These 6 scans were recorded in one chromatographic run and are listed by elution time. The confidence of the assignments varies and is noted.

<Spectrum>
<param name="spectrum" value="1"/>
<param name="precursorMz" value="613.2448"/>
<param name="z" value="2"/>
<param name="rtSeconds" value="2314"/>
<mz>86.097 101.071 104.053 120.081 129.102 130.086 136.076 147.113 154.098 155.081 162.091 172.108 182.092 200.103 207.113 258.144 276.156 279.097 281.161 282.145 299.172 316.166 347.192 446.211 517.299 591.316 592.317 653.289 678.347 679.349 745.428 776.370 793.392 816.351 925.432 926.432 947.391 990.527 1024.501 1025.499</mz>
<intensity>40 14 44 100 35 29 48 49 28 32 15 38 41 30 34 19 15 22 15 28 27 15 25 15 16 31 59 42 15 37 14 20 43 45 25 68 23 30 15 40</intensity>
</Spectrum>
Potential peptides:
#1 YDMYGEYER (likely)
Peak labels: 104.05 M immonium, 136.08 Y immonium, 279.10 b2, 653.29 y5, 816.35 y6, 947.39 y7

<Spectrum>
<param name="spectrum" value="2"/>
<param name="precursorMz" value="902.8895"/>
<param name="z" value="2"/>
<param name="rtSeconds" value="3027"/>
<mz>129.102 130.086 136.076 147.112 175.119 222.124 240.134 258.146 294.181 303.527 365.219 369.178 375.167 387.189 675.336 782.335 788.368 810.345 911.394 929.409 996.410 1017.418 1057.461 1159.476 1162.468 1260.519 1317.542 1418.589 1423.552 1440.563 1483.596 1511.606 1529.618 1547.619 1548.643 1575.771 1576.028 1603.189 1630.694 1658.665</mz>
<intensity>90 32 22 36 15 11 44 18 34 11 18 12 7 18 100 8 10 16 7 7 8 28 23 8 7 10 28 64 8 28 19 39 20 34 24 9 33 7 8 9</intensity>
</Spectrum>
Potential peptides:
#1 EKETGTYADYMEAFK with a sodium ion in place of a proton (+21.982 Da) (unlocalised) (probable)
Peak labels: 129.10 y1-H2O, 130.09 y1-NH3, 136.08 Y immonium, 147.11 y1, 240.13 b2-H2O, 258.15 b2, 294.18 y2, 365.22 y3, 369.18 b3-H2O, 387.19 b3, 788.37 y6, 996.41 y8, 1017.42 b9, 1159.48 y9, 1162.47 b10-H2O, 1260.52 y10, 1317.54 y11, 1418.59 y12, 1423.55 b12-NH3, 1440.56 b12, 1483.60 a13, 1511.61 b13, 1529.62 y13-H2O, 1547.62 y13, 1658.67 b14

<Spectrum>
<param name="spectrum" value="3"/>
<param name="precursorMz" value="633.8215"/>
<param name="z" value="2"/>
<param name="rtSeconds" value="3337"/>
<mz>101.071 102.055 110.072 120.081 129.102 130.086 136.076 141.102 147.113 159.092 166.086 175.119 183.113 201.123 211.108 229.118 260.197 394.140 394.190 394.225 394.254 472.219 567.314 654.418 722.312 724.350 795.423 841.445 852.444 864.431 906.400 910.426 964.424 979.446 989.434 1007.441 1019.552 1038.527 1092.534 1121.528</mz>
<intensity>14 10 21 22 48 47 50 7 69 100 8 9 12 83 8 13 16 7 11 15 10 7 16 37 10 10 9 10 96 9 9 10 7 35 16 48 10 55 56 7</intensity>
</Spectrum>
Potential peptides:
#1 DIWGVEPSTIK + a sodium ion in place of a proton (+21.982 Da) (site open) (probable)
Peak labels: 129.10 y1-H2O, 130.09 y1-NH3, 147.11 y1, 159.09 W immonium, 201.12 a2, 211.11 b2-H2O, 229.12 b2, 260.20 y2, 472.22 b4, 722.31 b6, 795.42 y7, 852.44 y8, 906.40 b8, 979.45 a9, 989.43 b9-H2O, 1007.44 b9, 1038.53 y9

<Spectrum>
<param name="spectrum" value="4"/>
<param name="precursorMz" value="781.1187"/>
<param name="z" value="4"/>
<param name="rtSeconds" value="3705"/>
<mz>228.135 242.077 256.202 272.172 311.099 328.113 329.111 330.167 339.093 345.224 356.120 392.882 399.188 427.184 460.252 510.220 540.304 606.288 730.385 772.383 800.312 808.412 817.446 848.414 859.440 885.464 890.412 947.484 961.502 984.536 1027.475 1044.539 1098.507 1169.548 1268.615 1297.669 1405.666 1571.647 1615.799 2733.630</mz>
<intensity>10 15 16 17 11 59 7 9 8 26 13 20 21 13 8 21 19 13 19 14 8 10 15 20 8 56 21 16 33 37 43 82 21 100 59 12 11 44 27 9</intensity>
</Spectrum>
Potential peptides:
#1 N[Deamidated]GSNPDDVTIDYLTPLHVAAHC[Carbamidomethyl]GNVDVAR (likely)
#2 NGSN[Deamidated]PDDVTIDYLTPLHVAAHC[Carbamidomethyl]GNVDVAR (unlikely)
Peak labels, assuming the first: 242.08 b3-H2O, 328.11 int PDD, 330.17 int TID, 345.22 y3, 356.12 b4-H2O, 427.18 int PDDV, 460.25 y4, 730.39 y7, 800.31 b8, 808.41 y15++, 890.41 y8, 1027.48 y9, 1098.51 y10, 1169.55 y11, 1268.62 y12, 1405.67 y13, 1615.80 y15

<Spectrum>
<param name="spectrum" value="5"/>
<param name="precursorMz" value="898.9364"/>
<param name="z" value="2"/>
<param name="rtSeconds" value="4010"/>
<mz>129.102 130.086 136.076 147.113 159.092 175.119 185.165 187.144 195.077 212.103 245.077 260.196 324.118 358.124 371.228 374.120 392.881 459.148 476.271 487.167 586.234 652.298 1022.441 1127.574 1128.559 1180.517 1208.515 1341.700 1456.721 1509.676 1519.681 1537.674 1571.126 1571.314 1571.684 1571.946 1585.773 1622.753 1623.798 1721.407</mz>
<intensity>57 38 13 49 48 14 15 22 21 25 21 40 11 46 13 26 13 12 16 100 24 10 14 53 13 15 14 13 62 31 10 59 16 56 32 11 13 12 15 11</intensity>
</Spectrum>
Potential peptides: not identified

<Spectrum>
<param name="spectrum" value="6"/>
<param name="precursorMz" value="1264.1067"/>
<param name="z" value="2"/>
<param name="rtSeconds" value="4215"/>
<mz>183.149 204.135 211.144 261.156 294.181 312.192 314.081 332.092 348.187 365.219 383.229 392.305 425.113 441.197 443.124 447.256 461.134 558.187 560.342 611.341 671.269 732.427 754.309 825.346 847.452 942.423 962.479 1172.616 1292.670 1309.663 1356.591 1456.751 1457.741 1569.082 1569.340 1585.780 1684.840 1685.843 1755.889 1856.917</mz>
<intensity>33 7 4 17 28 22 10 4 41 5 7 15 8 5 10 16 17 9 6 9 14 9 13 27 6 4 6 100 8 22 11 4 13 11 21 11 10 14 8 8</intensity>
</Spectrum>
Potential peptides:
#1 C[Pyro-carbamidomethyl]STEPITAVEFHPLDDATLVSGGK (likely)
Peak labels: 183.15 int PI-CO, 204.14 y2, 211.14 int PI, 261.16 y3, 294.18 int PIT-H2O, 312.19 int PIT, 314.08 b3-H2O, 332.09 b3, 348.19 y4, 383.23 int PITA, 441.20 int PLDD, 443.12 b4-H2O, 447.26 y5, 461.13 b4, 558.19 b5, 560.34 y6, 611.34 int PITAVE, 671.27 b6, 732.43 y8, 754.31 b7-H2O, 825.35 b8-H2O, 847.45 y9, 942.42 b9, 962.48 y10, 1172.62 y12, 1309.66 y13, 1456.75 y14, 1585.78 y15, 1684.84 y16, 1685.84 y16 iso1, 1755.89 y17

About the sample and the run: The sample material stems from Schistosoma mansoni. Recorded for this sample: material: esophageal fragment; time: adult, 45 days after mouse infection. Protease: trypsin.